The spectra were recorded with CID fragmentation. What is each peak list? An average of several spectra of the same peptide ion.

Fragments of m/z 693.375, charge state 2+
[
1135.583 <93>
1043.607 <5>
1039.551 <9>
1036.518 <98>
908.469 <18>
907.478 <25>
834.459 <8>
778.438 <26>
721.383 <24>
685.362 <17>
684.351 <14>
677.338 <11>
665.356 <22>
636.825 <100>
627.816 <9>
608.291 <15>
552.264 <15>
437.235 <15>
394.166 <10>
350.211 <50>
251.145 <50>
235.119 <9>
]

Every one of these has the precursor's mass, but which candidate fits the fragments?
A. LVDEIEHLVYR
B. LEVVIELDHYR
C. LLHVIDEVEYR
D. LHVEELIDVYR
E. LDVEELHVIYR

Choice D, LHVEELIDVYR. Number of matched b and y ions: 2 for A, 1 for B, 1 for C, 13 for D and 1 for E.

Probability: 0.99
Assigned peaks: b2 251.145, b3 350.211, y3 437.235, y4 552.264, b5 608.291, y10-H2O²⁺ 627.816, y10²⁺ 636.825, y5 665.356, prec-H2O²⁺ 684.351, b6 721.383, y6 778.438, b7 834.459, y7 907.478, y7 iso1 908.469, y8 1036.518, y9 1135.583